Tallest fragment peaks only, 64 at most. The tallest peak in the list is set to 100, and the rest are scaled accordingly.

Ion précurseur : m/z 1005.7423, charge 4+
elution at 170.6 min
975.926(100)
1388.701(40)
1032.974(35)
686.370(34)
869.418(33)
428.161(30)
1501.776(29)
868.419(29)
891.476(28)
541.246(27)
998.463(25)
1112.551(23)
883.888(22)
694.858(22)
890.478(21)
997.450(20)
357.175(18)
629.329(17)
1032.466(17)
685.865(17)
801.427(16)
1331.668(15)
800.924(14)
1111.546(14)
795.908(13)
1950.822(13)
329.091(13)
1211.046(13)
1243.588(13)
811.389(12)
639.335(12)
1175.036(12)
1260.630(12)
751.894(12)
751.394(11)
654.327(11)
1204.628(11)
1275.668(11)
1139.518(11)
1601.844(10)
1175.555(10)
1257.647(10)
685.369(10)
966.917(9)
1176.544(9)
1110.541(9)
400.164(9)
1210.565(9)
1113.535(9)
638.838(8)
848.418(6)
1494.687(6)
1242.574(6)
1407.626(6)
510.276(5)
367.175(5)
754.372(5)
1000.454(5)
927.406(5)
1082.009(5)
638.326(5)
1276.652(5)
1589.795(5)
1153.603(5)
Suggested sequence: unidentified
Measured neutral mass: 4018.940 Da

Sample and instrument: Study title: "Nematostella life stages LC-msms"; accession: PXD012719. The sample was taken from Nematostella vectensis. Proteins were proteolysed with trypsin. Fragmentation was carried out by HCD, with Q Exactive as the instrument.